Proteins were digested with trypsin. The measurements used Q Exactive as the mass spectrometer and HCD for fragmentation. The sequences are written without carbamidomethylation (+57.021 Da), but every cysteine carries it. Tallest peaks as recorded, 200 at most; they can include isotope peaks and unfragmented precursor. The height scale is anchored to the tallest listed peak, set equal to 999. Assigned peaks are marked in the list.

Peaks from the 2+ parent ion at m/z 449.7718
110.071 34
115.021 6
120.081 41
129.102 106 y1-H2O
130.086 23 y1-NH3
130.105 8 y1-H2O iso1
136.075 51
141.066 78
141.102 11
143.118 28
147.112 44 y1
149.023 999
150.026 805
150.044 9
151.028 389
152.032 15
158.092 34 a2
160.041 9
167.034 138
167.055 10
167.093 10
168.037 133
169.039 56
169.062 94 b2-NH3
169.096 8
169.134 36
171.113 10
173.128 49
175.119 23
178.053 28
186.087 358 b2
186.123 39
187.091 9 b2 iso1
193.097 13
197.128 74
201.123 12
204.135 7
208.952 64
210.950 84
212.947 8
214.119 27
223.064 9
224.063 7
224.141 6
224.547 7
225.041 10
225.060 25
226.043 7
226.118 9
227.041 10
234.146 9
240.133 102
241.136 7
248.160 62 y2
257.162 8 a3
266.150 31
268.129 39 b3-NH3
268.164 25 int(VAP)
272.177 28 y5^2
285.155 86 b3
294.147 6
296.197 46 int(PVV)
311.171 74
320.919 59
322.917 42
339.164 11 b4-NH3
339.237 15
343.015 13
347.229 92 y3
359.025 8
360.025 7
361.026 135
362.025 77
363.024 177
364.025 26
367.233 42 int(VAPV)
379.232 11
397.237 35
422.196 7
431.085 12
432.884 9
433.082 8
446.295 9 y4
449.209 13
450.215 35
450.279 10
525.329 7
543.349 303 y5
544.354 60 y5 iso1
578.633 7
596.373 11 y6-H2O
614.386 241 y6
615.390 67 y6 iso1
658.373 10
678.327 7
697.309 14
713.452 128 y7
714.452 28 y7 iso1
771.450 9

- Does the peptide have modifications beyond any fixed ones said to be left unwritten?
  No modifications to list.

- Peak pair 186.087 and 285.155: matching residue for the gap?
  gap=99.068; residue=valine (V); residue mass=99.068

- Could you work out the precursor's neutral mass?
  897.529 Da; that is (m/z − 1.00728) times 2.

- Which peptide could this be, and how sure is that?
  ANVAPVVTK [secure]

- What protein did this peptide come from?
  Integrin beta-like protein C (sibC, Q54JA5, Dictyostelium discoideum), residues 1123 to 1131.

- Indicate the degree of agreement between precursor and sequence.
  Error in ppm: +0.8 (calculated m/z 449.7715).

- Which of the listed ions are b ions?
  b2 and b3.

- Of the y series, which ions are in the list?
  y1, y2, y3, y4, y5, y6 and y7.